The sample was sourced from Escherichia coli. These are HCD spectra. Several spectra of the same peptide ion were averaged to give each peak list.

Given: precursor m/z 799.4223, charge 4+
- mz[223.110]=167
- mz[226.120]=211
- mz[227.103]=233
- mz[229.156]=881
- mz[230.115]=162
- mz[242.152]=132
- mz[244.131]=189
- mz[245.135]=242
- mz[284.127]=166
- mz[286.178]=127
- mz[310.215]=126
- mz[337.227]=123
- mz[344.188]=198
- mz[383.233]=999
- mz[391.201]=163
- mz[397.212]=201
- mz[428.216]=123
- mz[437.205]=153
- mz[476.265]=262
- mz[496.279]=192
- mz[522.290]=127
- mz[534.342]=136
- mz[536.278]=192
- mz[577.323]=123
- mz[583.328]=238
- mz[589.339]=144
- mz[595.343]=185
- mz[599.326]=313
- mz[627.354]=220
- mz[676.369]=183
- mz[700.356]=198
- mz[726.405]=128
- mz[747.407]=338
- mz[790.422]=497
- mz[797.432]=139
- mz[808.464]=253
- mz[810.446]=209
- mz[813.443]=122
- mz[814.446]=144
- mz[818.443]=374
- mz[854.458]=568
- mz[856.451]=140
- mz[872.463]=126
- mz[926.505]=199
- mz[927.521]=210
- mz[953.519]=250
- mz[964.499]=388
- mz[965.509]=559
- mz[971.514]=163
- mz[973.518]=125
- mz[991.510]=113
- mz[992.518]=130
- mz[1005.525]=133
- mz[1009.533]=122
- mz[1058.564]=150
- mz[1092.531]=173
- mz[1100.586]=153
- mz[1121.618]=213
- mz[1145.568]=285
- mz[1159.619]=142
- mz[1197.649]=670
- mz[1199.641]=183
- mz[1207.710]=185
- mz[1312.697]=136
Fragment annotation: no assignments
Call: not identified